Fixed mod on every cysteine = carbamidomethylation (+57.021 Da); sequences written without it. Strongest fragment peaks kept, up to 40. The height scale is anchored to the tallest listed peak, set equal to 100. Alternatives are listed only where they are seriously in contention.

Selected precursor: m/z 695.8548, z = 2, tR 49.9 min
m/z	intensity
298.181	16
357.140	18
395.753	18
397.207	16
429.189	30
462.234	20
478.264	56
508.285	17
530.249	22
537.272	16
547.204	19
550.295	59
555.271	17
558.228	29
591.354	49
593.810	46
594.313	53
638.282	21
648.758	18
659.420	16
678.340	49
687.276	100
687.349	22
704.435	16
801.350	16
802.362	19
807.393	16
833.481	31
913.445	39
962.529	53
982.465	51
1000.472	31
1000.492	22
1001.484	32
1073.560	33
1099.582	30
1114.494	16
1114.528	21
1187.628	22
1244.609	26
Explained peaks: 478.264 y4; 591.354 y5; 704.435 y6; 833.481 y7; 962.529 y8; 1099.582 y9; 550.295 y9++; 593.810 y10++; 429.189 b4; 558.228 b5; 687.276 b6; 913.445 b8; 1000.472 b9; 1244.609 b11; 982.465 b9-H2O; 687.349 parent-NH3++; 594.313 y10++ isotope; 1001.484 b9 isotope
ID: GFSHEEILSMLK (prob. 99%)
Theoretical neutral mass: 1389.6962 Da
Intensity explained: 63%
Bond coverage: 9 of 11
Peptide ends: one end was not made by the enzyme
Residues whose order the peaks leave open: G1-F2, M10-L11

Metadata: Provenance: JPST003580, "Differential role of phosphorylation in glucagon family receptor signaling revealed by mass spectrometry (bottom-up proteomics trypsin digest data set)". Organism(s): Homo sapiens. Experimental condition: strain: FreeStyle 293-F; material: cells; treatment: glucagon (1-29); dose: 1 µM; time: 10 min. The digestion used trypsin.